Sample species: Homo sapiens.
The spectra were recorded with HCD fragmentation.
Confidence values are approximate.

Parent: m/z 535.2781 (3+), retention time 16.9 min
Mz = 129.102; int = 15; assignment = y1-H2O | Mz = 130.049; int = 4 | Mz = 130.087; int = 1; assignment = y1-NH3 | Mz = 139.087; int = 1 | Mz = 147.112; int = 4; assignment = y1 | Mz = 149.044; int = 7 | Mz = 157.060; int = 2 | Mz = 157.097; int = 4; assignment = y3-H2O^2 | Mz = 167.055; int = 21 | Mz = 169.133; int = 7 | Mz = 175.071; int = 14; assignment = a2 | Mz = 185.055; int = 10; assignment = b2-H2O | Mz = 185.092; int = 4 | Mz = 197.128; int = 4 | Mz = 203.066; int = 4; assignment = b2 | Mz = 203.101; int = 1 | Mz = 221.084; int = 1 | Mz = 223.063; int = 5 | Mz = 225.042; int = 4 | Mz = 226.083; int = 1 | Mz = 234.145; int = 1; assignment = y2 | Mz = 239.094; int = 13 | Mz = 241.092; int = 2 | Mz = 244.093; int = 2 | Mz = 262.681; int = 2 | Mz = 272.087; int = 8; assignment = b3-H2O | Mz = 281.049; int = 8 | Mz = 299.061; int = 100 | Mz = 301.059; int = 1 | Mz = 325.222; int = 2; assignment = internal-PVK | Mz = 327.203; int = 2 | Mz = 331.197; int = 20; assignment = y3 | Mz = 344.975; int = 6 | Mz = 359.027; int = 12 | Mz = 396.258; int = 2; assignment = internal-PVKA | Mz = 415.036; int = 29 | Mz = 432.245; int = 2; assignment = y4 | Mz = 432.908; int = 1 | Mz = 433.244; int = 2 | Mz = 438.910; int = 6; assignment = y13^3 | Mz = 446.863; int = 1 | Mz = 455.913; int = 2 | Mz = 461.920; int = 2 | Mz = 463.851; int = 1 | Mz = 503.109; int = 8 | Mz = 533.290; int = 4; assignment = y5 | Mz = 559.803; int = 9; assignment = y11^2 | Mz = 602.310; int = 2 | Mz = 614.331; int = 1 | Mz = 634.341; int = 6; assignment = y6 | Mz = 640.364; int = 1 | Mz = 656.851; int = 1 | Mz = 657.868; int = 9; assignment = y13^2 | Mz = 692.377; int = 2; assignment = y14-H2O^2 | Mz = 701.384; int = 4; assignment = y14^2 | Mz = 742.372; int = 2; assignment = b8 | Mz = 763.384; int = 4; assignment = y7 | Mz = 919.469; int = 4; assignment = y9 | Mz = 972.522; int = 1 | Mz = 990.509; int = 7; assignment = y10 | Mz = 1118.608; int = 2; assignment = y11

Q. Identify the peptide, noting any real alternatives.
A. DSSPVKAGVETTTPSK
Chance of being right: 99%